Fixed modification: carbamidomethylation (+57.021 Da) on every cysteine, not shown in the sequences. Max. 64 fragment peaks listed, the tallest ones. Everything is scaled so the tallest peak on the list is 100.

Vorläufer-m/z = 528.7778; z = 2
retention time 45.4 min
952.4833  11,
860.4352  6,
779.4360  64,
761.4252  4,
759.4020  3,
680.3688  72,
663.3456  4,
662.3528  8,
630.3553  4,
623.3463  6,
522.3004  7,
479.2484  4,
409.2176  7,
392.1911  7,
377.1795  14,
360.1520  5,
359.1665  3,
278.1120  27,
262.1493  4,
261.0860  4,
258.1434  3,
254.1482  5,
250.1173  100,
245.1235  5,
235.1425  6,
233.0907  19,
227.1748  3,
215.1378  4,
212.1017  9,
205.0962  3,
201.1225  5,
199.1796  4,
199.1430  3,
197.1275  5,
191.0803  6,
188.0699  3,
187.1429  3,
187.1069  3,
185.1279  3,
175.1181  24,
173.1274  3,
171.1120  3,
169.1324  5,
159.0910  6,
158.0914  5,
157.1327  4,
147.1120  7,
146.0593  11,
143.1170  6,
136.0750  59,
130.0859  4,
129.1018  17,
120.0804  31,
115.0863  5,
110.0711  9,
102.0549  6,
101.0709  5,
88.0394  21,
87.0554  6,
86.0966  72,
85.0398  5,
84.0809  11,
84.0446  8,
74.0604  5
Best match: NYVGTLFSR (0.99)
Modifications: none | Elemental formula: C48H73N13O14 | Monoisotopic mass: 1055.5400 Da | Precursor mass error: +1.0 ppm | Cleavages seen: 7 of 8 | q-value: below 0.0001 | Protein: PRA1 family protein (PHATRDRAFT_46321, B7G0T9) | Residues: 56-64 | Precursor neutral mass: 1055.541 Da
Assignments:
  175.1181 y1 +R
  262.1493 y2 +S
  409.2176 y3 +F
  522.3004 y4 +L
  623.3463 y5 +T
  680.3688 y6 +G
  779.4360 y7 +V
  278.1120 b2 +NY
  377.1795 b3 +V
  158.0914 y1-NH3
  245.1235 y2-NH3
  392.1911 y3-NH3
  662.3528 y6-H2O
  663.3456 y6-NH3
  761.4252 y7-H2O
  261.0860 b2-NH3
  359.1665 b3-H2O
  360.1520 b3-NH3
  87.0554 a1
  250.1173 a2
  187.1429 int(TL-CO)
  197.1275 int(TL-H2O)
  215.1378 int(TL)
  258.1434 int(VGT)
  74.0604 T immonium
  86.0966 L/I immonium
  120.0804 F immonium
  136.0750 Y immonium

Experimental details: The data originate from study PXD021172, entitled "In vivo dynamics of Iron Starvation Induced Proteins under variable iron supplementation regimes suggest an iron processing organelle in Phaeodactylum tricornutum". The sample was taken from Phaeodactylum tricornutum. Conditions of this sample: material: cells. The digesting enzyme was trypsin. The instrument was Q Exactive Plus.